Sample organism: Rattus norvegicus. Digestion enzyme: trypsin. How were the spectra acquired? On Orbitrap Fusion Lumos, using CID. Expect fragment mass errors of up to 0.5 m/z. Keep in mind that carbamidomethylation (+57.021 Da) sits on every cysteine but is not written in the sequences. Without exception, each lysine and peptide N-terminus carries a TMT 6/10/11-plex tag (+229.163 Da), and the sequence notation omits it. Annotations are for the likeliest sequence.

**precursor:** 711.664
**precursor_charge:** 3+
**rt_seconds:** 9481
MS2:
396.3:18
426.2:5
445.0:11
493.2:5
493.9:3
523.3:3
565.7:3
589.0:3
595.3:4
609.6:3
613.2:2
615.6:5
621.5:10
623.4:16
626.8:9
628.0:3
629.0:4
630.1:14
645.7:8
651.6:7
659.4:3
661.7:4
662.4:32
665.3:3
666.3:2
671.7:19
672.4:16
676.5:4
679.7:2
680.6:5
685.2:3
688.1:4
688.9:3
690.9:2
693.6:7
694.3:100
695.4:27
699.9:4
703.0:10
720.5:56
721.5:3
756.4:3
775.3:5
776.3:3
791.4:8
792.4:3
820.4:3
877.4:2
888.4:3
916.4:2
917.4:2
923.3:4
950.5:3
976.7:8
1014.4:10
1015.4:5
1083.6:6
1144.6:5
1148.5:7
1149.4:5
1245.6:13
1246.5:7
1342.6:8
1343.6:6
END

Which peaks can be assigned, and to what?
426.2 y3 +PFY; 775.3 y6 +PDH; 1148.5 y9 +PM(ox)E; 1245.6 y10 +P; 623.4 y10++; 1342.6 y11 +P; 671.7 y11++; 720.5 y12++ +P; 595.3 b3 +SYD; 694.3 b4 +V; 791.4 b5 +P; 396.3 b5++; 888.4 b6 +P; 445.0 b6++; 976.7 b15++; 695.4 b4 M+1; 776.3 y6 M+1; 792.4 b5 M+1; 1149.4 y9 M+1; 1246.5 y10 M+1; 1343.6 y11 M+1

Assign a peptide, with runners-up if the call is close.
{"SYDVPPPPM(ox)EPDHPFY": 0.99}